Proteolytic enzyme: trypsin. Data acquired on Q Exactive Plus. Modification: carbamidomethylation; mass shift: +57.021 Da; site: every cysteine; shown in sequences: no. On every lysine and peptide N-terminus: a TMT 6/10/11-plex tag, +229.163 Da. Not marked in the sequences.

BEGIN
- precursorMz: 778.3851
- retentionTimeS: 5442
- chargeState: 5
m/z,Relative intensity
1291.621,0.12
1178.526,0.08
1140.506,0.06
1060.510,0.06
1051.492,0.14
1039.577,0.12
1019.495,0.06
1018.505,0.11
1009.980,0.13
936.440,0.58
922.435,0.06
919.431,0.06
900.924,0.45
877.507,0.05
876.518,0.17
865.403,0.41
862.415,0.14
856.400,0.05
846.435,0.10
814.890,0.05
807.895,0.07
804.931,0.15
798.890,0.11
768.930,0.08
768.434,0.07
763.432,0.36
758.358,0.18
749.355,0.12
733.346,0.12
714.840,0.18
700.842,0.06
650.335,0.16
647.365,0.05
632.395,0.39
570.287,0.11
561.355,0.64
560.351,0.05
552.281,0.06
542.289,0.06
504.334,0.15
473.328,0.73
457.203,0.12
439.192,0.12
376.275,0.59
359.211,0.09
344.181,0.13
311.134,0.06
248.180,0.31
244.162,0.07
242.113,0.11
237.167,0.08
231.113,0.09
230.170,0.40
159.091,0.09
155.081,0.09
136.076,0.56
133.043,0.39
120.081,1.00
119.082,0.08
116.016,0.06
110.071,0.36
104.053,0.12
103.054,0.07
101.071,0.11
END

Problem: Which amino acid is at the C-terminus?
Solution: K, that is, lysine.

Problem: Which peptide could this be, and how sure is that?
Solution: EFGSPDGVCLHSVDAAFTCPGSSQLYIMAGQK - almost certain

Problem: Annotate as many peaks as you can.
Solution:
- 101.071: imm Q
- 104.053: imm M
- 110.071: imm H
- 120.081: imm F
- 133.043: imm C(cam)
- 136.076: imm Y
- 155.081: internal PG
- 230.170: whole tag
- 242.113: internal GSP
- 244.162: y2-NH3++
- 359.211: b1
- 376.275: y1
- 439.192: internal HSVD
- 457.203: internal PGSSQ
- 504.334: y2
- 561.355: y3
- 570.287: internal PGSSQL
- 632.395: y4
- 650.335: b4
- 714.840: b11++
- 749.355: b12-H2O++
- 758.358: b12++
- 763.432: y5
- 798.890: b13-H2O++
- 804.931: y13++
- 807.895: b13++
- 856.400: b14-H2O++
- 862.415: b6
- 865.403: b14++
- 876.518: y6
- 900.924: b15++
- 919.431: b7
- 936.440: b16++
- 1009.980: b17++
- 1018.505: b8
- 1039.577: y7
- 1051.492: b18-H2O++
- 1060.510: b18++
- 1140.506: b19++
- 1178.526: b9
- 1291.621: b10